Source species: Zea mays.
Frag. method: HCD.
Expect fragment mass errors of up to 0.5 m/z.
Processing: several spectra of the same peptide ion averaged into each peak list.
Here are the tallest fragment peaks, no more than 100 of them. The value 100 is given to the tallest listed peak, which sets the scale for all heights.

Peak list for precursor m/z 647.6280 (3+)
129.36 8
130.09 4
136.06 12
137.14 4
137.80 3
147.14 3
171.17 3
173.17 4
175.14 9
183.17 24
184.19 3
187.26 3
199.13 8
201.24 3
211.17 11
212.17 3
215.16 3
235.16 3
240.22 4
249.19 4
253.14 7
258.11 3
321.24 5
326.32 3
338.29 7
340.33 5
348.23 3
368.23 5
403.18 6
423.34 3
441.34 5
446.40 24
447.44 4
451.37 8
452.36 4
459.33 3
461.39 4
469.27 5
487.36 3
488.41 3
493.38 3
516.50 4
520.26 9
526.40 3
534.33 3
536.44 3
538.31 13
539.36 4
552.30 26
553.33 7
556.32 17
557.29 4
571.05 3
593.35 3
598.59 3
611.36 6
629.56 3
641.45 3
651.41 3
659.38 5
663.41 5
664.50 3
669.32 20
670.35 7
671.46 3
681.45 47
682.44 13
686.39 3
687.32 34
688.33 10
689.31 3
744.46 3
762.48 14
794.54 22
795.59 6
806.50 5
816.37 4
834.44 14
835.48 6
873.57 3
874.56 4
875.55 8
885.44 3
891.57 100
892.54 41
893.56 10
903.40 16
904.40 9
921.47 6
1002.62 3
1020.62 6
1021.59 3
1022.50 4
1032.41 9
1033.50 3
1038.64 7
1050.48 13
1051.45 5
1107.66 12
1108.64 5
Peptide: HDDTSMFSEPIETIYR
Match confidence: very strong
PTMs: none
Theoretical neutral mass: 1939.8622 Da
Share of listed intensity explained: 68%
Residues the ladder does not order: H1-D2
Peak assignments: 136.06 is imm(Y) | 175.14 is y1 | 253.14 is b2 | 321.24 is y2-NH3 | 338.29 is y2 | 368.23 is b3 | 446.40 is y7²⁺ | 451.37 is y3 | 469.27 is b4 | 538.31 is b5-H2O | 539.36 is b5-H2O M+1 | 552.30 is y4 | 553.33 is y4 M+1 | 556.32 is b5 | 557.29 is b5 M+1 | 663.41 is y5-H2O | 669.32 is b6-H2O | 670.35 is b6-H2O M+1 | 681.45 is y5 | 682.44 is y5 M+1 | 687.32 is b6 | 688.33 is b6 M+1 | 794.54 is y6 | 795.59 is y6 M+1 | 816.37 is b7-H2O | 834.44 is b7 | 835.48 is b7 M+1 | 873.57 is y7-H2O | 874.56 is y7-NH3 | 891.57 is y7 | 892.54 is y7 M+1 | 903.40 is b8-H2O | 904.40 is b8-H2O M+1 | 921.47 is b8 | 1020.62 is y8 | 1021.59 is y8 M+1 | 1032.41 is b9-H2O | 1033.50 is b9-H2O M+1 | 1050.48 is b9 | 1051.45 is b9 M+1 | 1107.66 is y9 | 1108.64 is y9 M+1